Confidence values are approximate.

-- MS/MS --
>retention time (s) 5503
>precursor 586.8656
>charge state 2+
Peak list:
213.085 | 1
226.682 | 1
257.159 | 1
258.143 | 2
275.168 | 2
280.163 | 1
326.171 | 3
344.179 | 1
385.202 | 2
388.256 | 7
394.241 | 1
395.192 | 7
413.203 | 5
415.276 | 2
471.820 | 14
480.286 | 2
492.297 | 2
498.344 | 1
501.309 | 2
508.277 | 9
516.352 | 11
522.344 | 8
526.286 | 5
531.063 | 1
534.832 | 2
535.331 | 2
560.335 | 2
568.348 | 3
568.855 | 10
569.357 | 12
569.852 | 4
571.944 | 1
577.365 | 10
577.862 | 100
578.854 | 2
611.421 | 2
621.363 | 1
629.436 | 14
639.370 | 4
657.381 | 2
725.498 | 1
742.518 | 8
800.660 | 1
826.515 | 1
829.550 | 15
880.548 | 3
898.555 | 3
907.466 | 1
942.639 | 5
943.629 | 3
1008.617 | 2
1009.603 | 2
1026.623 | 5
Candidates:
1. EITSILLKQK [0.65]
2. ETISILLKQK [0.30]
The peaks leave doubt about the order of one residue pair.
Precursor neutral mass: 1171.717 Da
Annotation (top candidate): 257.159 is y2-H2O, 258.143 is y2-NH3, 275.168 is y2, 326.171 is b3-H2O, 344.179 is b3, 413.203 is b4-H2O, 415.276 is y7++, 516.352 is y4, 522.344 is y9++, 526.286 is b5-H2O, 577.862 is precursor-H2O++, 629.436 is y5, 639.370 is b6-H2O, 657.381 is b6, 725.498 is y6-NH3, 742.518 is y6, 829.550 is y7, 880.548 is b8-H2O, 898.555 is b8, 1008.617 is b9-H2O, 1009.603 is b9-NH3, 1026.623 is b9

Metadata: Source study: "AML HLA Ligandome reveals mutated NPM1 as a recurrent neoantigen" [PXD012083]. Origin (species): Homo sapiens. Sample details: material: peripheral blood mononuclear cells; clinical group: acute myeloid leukemia; extract: HLA-bound peptides (immunoprecipitation). Protease digestion: not performed. Peptide fragmentation: CID.